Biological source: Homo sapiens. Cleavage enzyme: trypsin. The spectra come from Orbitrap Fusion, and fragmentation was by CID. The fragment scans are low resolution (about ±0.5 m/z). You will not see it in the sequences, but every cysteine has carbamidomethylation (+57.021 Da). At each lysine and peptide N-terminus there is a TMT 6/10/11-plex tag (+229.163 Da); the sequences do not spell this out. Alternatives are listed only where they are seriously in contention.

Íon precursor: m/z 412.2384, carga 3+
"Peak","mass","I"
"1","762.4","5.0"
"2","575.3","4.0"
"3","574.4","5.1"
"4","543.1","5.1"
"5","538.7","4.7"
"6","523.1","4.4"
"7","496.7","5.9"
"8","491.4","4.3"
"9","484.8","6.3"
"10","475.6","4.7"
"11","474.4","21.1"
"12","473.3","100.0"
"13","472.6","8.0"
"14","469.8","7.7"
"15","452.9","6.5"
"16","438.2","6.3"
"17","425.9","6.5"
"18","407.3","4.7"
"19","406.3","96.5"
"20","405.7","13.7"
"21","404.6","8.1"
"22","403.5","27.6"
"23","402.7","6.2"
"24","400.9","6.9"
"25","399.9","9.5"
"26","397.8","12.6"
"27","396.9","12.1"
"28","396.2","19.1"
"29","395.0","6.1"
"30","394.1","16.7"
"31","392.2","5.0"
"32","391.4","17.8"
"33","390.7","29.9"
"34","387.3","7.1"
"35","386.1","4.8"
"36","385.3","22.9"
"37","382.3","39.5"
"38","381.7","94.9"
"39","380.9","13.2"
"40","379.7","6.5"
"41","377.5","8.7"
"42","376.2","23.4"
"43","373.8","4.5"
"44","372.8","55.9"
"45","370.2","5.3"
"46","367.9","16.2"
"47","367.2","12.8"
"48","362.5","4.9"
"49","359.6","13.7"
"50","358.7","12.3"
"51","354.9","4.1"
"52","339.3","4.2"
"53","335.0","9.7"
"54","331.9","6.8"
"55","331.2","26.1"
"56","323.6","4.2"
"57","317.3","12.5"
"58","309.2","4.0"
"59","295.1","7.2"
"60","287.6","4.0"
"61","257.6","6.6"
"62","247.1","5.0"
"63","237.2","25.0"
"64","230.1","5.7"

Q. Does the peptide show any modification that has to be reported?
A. The answer is no.

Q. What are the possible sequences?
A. DQTSTPK (confidence 85%); else another sequence or form (confidence 15%)

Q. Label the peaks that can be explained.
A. y2 2+ or b2 2+ = 237.2 | a1 = 317.3 | y4 2+ or b4 2+ = 331.2 | b5-H2O 2+ or y5-H2O 2+ = 372.8 | y1 = 376.2 | y5 2+ or b5 2+ = 381.7 | p-H2O 3+ = 406.3 | y2 or b2 = 473.3